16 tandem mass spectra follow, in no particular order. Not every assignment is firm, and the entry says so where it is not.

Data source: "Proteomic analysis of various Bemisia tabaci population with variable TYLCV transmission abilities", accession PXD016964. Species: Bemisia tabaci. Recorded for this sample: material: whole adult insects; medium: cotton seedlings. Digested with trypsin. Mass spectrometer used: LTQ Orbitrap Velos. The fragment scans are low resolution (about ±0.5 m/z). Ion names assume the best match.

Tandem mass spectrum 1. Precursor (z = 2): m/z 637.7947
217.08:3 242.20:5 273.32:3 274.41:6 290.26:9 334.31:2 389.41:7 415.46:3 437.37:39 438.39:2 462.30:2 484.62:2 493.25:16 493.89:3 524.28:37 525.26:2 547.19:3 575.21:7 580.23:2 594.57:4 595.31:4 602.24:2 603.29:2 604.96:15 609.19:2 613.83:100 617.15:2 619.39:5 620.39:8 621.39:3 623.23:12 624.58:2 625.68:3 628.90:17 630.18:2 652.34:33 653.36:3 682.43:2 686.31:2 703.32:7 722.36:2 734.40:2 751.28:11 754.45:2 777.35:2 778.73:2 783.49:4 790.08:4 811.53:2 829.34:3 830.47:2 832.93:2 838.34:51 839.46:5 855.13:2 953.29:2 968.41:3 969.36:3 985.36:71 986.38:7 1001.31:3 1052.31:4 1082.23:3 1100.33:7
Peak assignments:
- 437.37: y3
- 524.28: y4
- 595.31: y5
- 751.28: b7
- 1001.31: b9
- 1100.33: b10
- 217.08: b2-H2O
- 575.21: b5-H2O
- 734.40: b7-NH3
- 838.34: y7 or b8
- 628.90: precursor-H2O++
- 438.39: y3 isotope
- 525.26: y4 isotope
Leading candidate: M[Oxidation]SDSRSASYVR (low)
Measured neutral mass: 1273.575 Da

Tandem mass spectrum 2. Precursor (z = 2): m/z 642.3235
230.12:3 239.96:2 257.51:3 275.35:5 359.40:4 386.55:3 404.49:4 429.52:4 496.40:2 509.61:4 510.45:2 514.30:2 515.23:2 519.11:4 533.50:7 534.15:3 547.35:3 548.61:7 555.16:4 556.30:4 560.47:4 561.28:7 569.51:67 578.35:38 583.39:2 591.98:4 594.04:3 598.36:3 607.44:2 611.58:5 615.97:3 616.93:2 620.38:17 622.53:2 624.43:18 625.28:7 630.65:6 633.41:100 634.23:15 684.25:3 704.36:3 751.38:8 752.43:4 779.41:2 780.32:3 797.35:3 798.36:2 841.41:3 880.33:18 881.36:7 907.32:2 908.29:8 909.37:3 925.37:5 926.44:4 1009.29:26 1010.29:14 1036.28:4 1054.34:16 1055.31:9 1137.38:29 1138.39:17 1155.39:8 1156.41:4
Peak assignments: no assignments
Leading candidate: not identified
Measured neutral mass: 1282.632 Da

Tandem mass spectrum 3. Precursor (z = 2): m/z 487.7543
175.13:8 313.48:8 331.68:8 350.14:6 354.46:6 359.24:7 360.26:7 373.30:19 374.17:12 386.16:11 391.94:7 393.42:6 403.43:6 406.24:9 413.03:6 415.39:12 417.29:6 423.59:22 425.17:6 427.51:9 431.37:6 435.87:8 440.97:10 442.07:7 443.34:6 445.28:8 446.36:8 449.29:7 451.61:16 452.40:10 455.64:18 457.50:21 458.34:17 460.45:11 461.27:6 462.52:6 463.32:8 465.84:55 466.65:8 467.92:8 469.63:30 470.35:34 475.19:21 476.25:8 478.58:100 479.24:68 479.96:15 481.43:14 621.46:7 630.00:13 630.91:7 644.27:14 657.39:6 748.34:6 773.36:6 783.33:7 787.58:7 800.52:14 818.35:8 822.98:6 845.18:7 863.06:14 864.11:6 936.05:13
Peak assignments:
- 175.13: y1
- 460.45: y3
- 423.59: y6++
- 386.16: b3
- 800.52: b6
- 443.34: y3-NH3
- 783.33: b6-NH3
- 478.58: precursor-H2O++
Leading candidate: EQKERER (low); else KQEEERR (very low)
The fragments do not clearly separate these candidates.
Measured neutral mass: 973.494 Da

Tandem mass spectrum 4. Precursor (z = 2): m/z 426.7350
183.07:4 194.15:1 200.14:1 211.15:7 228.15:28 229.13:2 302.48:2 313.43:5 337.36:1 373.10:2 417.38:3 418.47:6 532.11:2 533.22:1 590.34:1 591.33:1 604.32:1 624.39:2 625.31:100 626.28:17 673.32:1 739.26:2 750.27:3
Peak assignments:
- 625.31: y5
- 313.43: y5++
- 739.26: y6
- 228.15: b2
- 211.15: b2-NH3
- 626.28: y5 isotope
Leading candidate: LNPYAFK (low)
Measured neutral mass: 851.455 Da

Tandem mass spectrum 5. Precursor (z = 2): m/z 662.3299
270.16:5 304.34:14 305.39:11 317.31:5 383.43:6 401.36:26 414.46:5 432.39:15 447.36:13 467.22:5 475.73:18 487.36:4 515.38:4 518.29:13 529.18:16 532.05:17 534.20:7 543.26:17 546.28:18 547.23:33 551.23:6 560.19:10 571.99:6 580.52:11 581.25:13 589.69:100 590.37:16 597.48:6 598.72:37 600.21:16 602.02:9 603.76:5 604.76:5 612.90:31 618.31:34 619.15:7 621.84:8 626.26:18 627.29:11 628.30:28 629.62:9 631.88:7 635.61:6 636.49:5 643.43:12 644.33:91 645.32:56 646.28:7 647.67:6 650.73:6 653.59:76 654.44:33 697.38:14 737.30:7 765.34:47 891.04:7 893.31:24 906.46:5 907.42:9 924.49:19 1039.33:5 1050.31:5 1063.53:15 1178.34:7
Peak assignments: no assignments
Leading candidate: unassigned
Measured neutral mass: 1322.645 Da

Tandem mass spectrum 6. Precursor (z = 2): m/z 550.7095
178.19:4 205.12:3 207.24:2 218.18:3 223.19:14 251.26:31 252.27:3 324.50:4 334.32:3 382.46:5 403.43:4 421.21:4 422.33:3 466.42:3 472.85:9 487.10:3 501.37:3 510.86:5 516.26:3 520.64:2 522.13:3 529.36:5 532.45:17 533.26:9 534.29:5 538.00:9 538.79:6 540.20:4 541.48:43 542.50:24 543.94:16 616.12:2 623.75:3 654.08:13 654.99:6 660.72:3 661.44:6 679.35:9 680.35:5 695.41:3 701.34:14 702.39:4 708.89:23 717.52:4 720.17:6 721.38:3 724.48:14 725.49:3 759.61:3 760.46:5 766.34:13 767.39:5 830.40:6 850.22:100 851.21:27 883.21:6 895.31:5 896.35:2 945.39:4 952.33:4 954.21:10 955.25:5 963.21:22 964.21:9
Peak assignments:
- 218.18: y2
- 701.34: y6
- 850.22: y7
- 963.21: y8
- 251.26: b2
- 720.17: b6
- 883.21: b7
- 954.21: b8
- 223.19: a2
- 541.48: precursor-H2O++
- 702.39: y6 isotope
- 851.21: y7 isotope
- 955.25: b8 isotope
- 964.21: y8 isotope
Leading candidate: HLC[Methylthio]GNC[Methylthio]YAK (fairly high)
Elemental formula: C44H69N13O12S4
Protein's organism: Bemisia tabaci
Measured neutral mass: 1099.404 Da

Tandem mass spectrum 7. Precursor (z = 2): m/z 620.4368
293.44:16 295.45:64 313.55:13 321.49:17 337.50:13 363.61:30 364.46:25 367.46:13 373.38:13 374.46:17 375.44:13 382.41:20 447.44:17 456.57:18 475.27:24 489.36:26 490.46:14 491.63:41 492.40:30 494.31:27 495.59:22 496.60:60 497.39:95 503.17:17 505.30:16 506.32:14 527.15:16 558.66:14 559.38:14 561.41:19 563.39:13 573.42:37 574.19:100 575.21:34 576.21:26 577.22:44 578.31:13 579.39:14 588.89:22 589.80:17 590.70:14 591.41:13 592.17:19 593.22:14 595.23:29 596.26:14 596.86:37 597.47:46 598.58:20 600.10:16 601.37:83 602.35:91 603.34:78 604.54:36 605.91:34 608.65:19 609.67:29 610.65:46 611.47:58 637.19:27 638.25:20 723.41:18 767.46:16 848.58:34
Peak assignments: no assignments
Leading candidate: no confident match
Measured neutral mass: 1238.859 Da

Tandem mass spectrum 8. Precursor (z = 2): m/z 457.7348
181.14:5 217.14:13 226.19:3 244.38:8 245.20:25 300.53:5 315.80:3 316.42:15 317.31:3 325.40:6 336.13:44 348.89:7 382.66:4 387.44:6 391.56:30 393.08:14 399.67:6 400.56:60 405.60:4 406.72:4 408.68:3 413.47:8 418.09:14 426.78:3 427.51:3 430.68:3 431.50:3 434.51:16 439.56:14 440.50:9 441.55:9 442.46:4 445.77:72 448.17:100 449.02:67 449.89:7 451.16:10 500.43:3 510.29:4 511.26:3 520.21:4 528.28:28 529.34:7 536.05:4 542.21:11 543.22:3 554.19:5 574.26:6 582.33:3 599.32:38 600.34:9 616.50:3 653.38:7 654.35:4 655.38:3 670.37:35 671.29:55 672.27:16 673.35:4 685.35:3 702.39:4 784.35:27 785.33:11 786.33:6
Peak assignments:
- 528.28: y4
- 599.32: y5
- 670.37: y6
- 400.56: y7++
- 245.20: b2
- 671.29: b6
- 226.19: y2-H2O
- 510.29: y4-H2O
- 582.33: y5-NH3
- 217.14: a2
- 336.13: b6++ or y6++
- 529.34: y4 isotope
- 600.34: y5 isotope
- 672.27: b6 isotope
Leading candidate: DEAAQRPK (medium)
Measured neutral mass: 913.455 Da

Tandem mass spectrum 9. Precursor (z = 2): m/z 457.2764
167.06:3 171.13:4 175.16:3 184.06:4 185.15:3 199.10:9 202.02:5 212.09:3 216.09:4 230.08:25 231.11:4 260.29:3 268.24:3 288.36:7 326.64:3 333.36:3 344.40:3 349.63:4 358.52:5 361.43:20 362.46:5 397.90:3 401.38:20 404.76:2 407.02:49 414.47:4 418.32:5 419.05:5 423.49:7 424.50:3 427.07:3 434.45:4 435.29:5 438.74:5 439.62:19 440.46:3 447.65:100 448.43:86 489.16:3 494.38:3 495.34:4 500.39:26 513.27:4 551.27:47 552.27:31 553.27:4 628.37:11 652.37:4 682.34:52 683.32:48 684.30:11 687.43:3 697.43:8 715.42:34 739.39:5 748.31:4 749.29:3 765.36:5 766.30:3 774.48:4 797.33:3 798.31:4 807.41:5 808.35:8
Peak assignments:
- 175.16: y1
- 401.38: y3
- 500.39: y4
- 628.37: y5
- 715.42: y6
- 407.02: y7++
- 199.10: b2
- 513.27: b5
- 739.39: b7
- 697.43: y6-H2O
- 495.34: b5-H2O
- 171.13: a2
Leading candidate: TPSQVLLR (high)
Elemental formula: C40H72N12O12
Protein's organism: Bemisia tabaci
Measured neutral mass: 912.538 Da

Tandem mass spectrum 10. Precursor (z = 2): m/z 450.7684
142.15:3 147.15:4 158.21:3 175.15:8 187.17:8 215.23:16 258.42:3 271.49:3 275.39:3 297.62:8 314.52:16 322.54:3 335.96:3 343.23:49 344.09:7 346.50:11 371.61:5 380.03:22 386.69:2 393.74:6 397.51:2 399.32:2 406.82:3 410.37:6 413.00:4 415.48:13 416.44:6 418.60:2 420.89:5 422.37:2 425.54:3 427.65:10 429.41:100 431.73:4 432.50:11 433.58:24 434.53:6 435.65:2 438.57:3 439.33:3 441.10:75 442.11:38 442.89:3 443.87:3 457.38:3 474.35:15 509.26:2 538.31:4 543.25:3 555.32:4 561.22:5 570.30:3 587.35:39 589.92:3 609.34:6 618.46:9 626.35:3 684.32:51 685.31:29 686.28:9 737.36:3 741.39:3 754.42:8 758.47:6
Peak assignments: no assignments
Leading candidate: none found
Measured neutral mass: 899.522 Da

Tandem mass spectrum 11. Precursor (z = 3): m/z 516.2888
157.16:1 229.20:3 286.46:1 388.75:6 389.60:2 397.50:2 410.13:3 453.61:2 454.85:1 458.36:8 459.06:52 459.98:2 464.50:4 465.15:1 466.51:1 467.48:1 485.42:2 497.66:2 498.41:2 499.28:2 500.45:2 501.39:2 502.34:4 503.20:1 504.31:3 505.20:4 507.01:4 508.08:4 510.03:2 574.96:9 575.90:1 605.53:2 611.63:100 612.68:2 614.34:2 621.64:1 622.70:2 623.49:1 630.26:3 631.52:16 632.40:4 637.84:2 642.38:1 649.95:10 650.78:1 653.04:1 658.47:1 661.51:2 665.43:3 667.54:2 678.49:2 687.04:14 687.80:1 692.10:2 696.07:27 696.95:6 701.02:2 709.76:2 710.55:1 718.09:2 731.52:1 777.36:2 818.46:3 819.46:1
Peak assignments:
- 574.96: y9++
- 631.52: y10++
- 696.07: y11++
- 687.04: b11++ or y11-H2O++
Leading candidate: RQLFRDSVELQR (low)
Measured neutral mass: 1545.845 Da

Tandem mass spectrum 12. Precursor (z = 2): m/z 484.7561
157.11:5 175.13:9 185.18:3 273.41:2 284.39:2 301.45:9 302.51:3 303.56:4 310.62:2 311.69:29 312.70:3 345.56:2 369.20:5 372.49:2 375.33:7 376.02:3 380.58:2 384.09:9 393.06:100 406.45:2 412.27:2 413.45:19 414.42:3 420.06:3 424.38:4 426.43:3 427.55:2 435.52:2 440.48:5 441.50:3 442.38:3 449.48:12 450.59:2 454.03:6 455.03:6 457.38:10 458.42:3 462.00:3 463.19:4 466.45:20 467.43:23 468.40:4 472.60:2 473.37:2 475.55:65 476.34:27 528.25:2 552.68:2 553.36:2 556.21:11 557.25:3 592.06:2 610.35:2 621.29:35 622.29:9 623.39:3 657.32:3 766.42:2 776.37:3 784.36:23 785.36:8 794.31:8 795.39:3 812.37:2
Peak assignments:
- 175.13: y1
- 413.45: y3
- 621.29: y5
- 784.36: y6
- 393.06: y6++
- 449.48: y7++
- 185.18: b2
- 556.21: b5
- 657.32: b6
- 794.31: b7
- 776.37: b7-H2O
- 475.55: precursor-H2O++
- 414.42: y3 isotope
- 557.25: b5 isotope
- 622.29: y5 isotope
- 785.36: y6 isotope
- 795.39: b7 isotope
Leading candidate: AIYHATHR (medium)
Measured neutral mass: 967.498 Da

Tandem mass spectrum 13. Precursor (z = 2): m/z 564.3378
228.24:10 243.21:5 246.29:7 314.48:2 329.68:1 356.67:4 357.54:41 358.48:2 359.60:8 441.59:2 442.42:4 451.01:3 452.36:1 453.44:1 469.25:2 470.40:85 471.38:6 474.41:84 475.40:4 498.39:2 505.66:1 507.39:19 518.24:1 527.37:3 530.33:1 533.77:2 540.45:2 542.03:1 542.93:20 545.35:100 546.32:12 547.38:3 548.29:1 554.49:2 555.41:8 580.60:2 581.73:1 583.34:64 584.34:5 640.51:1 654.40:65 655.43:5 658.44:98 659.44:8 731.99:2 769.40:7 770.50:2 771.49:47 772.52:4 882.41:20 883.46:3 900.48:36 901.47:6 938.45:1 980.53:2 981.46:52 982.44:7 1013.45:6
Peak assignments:
- 474.41: y4
- 545.35: y5
- 658.44: y6
- 771.49: y7
- 470.40: b4
- 583.34: b5
- 654.40: b6
- 981.46: b9
- 527.37: y5-H2O
- 442.42: a4
- 471.38: b4 isotope
- 475.40: y4 isotope
- 546.32: y5 isotope
- 584.34: b5 isotope
- 655.43: b6 isotope
- 659.44: y6 isotope
- 772.52: y7 isotope
- 982.44: b9 isotope
Leading candidate: LQDILAVVEK (medium); else LQDILAVEVK (very low)
The order of two neighbouring residues is in doubt.
Measured neutral mass: 1126.661 Da

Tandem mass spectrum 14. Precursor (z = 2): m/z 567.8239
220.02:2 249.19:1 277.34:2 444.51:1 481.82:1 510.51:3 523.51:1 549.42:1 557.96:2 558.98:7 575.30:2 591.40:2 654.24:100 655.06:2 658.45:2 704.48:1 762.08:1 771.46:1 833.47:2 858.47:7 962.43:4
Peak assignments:
- 591.40: y5
- 962.43: y8
- 858.47: b8-NH3
- 558.98: precursor-H2O++
Leading candidate: TAEELFAILK (fairly high); else FESLVADLIK (very low)
The fragments do not clearly separate these candidates.
Elemental formula: C53H87N11O16
Protein's organism: Bemisia tabaci
Measured neutral mass: 1133.633 Da

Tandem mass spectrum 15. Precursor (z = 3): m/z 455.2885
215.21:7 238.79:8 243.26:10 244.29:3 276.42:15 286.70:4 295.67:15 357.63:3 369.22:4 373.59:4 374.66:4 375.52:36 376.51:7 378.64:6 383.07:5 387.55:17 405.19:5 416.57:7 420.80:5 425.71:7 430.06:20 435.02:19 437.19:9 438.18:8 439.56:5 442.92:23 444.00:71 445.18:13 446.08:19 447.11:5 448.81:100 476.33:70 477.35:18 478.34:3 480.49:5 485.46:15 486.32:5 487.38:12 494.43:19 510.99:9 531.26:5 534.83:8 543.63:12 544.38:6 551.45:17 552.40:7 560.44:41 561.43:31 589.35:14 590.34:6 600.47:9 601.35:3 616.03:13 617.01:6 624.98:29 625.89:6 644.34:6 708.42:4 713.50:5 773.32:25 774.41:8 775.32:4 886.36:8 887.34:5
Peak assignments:
- 487.38: y4
- 600.47: y5
- 713.50: y6
- 510.99: y9++
- 243.26: b2
- 215.21: a2
- 601.35: y5 isotope
Leading candidate: NKTHAVLIALKR (fairly high)
Elemental formula: C61H110N20O15
Protein's organism: Bemisia tabaci
Measured neutral mass: 1362.844 Da

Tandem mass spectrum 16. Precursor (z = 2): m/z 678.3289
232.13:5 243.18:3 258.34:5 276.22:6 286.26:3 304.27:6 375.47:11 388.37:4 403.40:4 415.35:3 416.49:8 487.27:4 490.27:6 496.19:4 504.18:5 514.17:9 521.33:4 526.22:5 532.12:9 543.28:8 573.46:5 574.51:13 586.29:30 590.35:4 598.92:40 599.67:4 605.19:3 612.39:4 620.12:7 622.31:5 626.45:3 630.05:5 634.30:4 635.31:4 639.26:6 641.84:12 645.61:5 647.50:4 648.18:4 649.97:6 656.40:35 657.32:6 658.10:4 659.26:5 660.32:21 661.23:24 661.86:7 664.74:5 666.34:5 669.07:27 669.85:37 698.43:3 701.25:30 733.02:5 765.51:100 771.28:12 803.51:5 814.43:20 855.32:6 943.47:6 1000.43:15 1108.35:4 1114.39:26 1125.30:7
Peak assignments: no assignments
Leading candidate: no reliable match
Measured neutral mass: 1354.643 Da